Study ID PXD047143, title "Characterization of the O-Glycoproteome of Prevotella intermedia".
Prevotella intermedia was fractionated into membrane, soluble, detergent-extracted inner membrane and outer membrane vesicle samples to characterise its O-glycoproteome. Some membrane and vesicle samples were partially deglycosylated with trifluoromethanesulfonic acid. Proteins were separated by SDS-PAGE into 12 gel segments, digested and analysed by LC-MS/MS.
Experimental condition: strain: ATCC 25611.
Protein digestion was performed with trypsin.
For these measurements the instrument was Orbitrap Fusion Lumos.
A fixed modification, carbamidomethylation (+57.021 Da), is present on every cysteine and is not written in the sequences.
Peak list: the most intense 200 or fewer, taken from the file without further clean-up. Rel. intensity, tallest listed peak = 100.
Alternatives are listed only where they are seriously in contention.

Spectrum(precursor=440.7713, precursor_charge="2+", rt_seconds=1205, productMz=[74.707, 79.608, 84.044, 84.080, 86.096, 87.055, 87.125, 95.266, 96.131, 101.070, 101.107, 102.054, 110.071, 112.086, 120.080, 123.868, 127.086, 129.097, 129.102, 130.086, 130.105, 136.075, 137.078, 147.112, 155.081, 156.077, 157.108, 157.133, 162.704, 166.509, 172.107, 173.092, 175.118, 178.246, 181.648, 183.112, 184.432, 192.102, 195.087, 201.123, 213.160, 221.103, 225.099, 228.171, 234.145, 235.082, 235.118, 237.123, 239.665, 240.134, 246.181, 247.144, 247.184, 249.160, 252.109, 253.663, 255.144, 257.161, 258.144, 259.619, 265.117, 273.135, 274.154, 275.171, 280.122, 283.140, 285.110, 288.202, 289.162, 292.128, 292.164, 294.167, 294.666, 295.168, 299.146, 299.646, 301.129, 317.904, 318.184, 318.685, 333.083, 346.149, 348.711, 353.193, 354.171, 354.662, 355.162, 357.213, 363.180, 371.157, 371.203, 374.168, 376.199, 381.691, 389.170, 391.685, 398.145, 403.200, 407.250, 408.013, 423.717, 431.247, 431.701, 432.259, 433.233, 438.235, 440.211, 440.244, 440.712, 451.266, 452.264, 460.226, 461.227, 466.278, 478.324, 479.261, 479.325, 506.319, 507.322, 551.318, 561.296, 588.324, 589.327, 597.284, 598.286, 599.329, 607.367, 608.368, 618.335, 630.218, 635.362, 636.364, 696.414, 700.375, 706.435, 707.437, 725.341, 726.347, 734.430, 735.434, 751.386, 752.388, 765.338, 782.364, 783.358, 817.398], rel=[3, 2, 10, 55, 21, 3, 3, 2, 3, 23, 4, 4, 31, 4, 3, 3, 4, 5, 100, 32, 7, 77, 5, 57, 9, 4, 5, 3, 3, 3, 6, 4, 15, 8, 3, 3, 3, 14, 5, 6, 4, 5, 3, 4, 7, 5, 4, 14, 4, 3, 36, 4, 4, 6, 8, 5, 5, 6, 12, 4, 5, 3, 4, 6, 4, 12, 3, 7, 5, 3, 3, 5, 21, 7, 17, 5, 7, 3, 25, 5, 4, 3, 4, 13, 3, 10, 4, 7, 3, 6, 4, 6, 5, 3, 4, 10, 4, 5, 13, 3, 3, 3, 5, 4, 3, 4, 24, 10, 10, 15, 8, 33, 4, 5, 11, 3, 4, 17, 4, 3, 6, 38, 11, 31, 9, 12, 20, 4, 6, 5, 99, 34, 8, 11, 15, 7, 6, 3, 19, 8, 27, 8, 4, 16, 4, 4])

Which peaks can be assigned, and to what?
* 147.112 = y(1) +K
* 246.181 = y(2) +V
* 294.167 = b(2) +RH
* 407.250 = b(3) +L
* 506.319 = b(4) +V
* 253.663 = b(4)^2
* 635.362 = b(5) +E
* 318.184 = b(5)^2
* 734.430 = b(6) +V
* 129.102 = y(1)-H2O
* 130.086 = y(1)-NH3
* 228.171 = y(2)-H2O
* 357.213 = y(3)-H2O
* 618.335 = b(5)-NH3
* 478.324 = a(4)
* 607.367 = a(5)
* 706.435 = a(6)
* 432.259 = precursor-NH3^2
* 479.261 = int(HLVE)
* 84.044 = immonium E-H2O
* 84.080 = immonium K-NH3
* 86.096 = immonium L/I
* 101.107 = immonium K
* 102.054 = immonium E
* 110.071 = immonium H
* 112.086 = immonium R-NH3
* 130.105 = y(1)-H2O 13C
* 247.184 = y(2) 13C
* 318.685 = b(5)^2 13C
* 479.325 = a(4) 13C
* 507.322 = b(4) 13C
* 608.368 = a(5) 13C
* 636.364 = b(5) 13C
* 707.437 = a(6) 13C
* 735.434 = b(6) 13C

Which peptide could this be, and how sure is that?
1. RHLVEVK	probable

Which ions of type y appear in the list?
y1 and y2.

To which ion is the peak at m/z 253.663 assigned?
Assignment for m/z 253.663: b(4)^2, i.e. the first 4 residues (RHLV), charge 2+.